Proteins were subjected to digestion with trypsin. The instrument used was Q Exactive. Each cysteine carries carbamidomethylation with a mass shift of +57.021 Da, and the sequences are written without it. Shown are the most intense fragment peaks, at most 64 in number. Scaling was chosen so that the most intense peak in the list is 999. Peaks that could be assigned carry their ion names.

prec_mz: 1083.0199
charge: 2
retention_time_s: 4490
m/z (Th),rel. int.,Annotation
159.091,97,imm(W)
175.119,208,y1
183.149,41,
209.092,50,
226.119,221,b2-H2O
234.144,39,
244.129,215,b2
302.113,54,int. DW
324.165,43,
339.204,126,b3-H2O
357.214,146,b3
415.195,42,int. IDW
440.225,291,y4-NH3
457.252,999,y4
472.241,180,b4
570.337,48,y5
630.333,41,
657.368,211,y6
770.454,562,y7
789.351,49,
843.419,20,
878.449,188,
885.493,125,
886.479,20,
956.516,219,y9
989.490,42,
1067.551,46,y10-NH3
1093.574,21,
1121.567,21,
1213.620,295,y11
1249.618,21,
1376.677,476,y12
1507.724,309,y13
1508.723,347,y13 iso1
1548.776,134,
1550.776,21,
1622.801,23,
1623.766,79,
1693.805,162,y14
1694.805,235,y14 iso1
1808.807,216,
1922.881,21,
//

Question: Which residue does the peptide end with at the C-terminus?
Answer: Residue: arginine (R).

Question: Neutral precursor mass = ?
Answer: The calculation (m/z − 1.00728) × 2 returns 2164.025 Da.

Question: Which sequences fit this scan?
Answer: DKIDWMYEQADISIPANR
ID confidence: firm, 99%
Lower-ranked matches: none in contention

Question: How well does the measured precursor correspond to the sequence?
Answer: Theory gives m/z 1083.0202; the error is then -0.3 ppm.